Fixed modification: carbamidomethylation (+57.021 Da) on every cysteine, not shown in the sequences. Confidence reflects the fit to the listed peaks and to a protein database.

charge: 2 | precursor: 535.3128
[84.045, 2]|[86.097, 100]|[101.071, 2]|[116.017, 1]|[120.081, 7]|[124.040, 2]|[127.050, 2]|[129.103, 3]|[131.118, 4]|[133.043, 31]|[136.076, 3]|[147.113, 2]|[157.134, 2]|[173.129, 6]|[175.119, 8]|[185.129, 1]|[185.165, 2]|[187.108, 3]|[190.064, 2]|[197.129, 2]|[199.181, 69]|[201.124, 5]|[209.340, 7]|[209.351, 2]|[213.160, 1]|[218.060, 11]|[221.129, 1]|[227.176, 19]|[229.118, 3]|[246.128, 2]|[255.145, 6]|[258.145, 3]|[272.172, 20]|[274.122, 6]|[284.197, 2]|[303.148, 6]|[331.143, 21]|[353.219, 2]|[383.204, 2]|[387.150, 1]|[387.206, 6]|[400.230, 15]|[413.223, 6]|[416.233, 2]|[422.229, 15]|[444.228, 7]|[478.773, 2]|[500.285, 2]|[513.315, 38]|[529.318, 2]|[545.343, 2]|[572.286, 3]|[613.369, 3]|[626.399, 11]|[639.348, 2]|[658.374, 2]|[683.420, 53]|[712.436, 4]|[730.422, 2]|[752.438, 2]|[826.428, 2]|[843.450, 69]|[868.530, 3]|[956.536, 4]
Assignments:
175.12 → y1
272.17 → y2
400.23 → y3
513.32 → y4
626.40 → y5
683.42 → y6
843.45 → y7
422.23 → y7^2
956.54 → y8
478.77 → y8^2
227.18 → b2
387.21 → b3
444.23 → b4
255.15 → y2-17
383.20 → y3-17
826.43 → y7-17
199.18 → a2
416.23 → a4
190.06 → int CG-28
218.06 → int CG
246.13 → int LC-28
274.12 → int LC
284.20 → int GIL
331.14 → int LCG
84.05 → immonium Q-17
86.10 → immonium L/I
101.07 → immonium Q
133.04 → immonium C(cam)
Hits:
  LLCGILQPR: almost certain
Modifications: only the fixed ones
Precursor mass error: -0.3 ppm
Bond coverage: 8 of 8
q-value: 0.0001
Source protein: Slr0990 protein (slr0990, P74515)
Residues: 56-64
Species: Synechocystis sp.

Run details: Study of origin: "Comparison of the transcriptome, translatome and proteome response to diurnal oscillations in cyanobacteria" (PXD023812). The biological source of the sample is Synechocystis sp. PCC 6803 substr. GT-I. Conditions of this sample: strain: PCC 6803 substrain GT-I; material: cells; medium: BG-11; setting: turbidostat photobioreactor, artificial day-night light regime, 7% CO2. The proteins were cleaved with trypsin. Acquisition: HCD on Q Exactive HF.